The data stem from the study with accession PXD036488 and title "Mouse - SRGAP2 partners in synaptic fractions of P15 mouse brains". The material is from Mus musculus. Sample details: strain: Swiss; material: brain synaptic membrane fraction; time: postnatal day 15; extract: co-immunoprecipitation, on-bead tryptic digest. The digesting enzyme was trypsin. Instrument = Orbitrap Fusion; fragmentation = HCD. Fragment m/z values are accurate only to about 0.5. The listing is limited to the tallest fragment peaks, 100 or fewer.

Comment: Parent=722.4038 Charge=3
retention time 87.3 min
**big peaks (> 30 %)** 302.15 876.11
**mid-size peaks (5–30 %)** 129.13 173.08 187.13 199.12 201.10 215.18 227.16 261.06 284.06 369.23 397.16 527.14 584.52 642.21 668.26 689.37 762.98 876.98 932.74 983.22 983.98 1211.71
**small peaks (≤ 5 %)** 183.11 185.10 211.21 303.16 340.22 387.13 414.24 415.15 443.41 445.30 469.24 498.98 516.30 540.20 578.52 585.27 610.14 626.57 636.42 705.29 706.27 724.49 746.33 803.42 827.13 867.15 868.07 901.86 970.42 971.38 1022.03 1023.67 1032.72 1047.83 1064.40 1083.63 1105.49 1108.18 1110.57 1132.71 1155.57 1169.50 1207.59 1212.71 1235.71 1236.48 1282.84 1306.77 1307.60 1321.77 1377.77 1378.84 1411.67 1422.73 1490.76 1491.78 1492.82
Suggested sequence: AETLPEIEAQLAQRVAALNK - very strong
Molecular formula: C94H161N27O31; Precursor error: +2.0 ppm; Intensity explained: 57%; Bond coverage: 10 of 19; Precursor neutral mass: 2164.190 Da; Order not shown by the fragments: A1-E2, P5-E6, I7-E8, L11-V15, A17-L18, N19-K20
What each peak is: 129.13 (y1-H2O) | 173.08 (a2) | 183.11 (b2-H2O) | 201.10 (b2) | 261.06 (y2) | 284.06 (b3-H2O) | 302.15 (b3) | 397.16 (b4-H2O) | 415.15 (b4) | 445.30 (y4) | 516.30 (y5) | 584.52 (y16³⁺) | 762.98 (y14²⁺) | 876.11 (y16²⁺) | 932.74 (y17²⁺) | 983.22 (y18²⁺) | 1083.63 (y10) | 1211.71 (y11) | 1212.71 (y11 iso1) | 1282.84 (y12)